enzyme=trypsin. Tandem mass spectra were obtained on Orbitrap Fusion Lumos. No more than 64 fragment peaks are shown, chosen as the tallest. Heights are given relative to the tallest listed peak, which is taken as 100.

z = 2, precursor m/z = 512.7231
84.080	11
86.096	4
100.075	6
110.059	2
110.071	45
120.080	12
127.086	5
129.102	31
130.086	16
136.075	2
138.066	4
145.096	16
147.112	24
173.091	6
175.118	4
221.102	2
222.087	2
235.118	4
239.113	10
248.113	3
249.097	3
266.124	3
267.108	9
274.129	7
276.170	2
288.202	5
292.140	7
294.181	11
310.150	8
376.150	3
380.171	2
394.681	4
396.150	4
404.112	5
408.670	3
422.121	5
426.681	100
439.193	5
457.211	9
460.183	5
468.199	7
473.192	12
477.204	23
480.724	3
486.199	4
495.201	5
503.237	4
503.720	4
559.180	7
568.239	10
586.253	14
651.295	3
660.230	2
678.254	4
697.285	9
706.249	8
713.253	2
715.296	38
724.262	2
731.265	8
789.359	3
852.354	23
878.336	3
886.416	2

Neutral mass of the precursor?
With 1.00728 as the proton mass, (m/z − 1.00728) × 2 = 1023.432 Da.

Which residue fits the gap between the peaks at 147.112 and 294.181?
The spacing comes out at 147.069. That corresponds to phenylalanine (F), residue mass 147.068.

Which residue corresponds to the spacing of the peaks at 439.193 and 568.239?
The distance between the peaks is 129.046, which fits the residue mass of glutamate (E), 129.043.

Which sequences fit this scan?
ATHEEM[+31.9898]FK - 0.90

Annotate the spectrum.
426.681 y6²⁺
110.071 imm. H
715.296 y5
129.102 y1-H2O
147.112 y1
852.354 y6
477.204 y7²⁺
145.096 a2
130.086 y1-NH3
586.253 y4
120.080 imm. F
84.080 imm. K-NH3
294.181 y2
568.239 b5
239.113 internal-TH
697.285 y5-H2O
267.108 internal-HE
457.211 y3
310.150 b3
731.265 b6
559.180 internal-HEEM[+31.9898]
292.140 b3-H2O
468.199 y7-H2O²⁺
173.091 b2
404.112 internal-EEM[+31.9898]-H2O
439.193 b4
422.121 internal-EEM[+31.9898]
503.720 parent-H2O²⁺
396.150 internal-HEE
249.097 internal-HE-H2O
878.336 b7
713.253 b6-H2O
221.102 internal-TH-H2O
276.170 y2-H2O

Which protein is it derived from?
RagB/SusD family nutrient uptake outer membrane protein (CTM53_04595, A0AAJ3VE08), residues 207 to 214 (not unique: other genes encoding it, 13).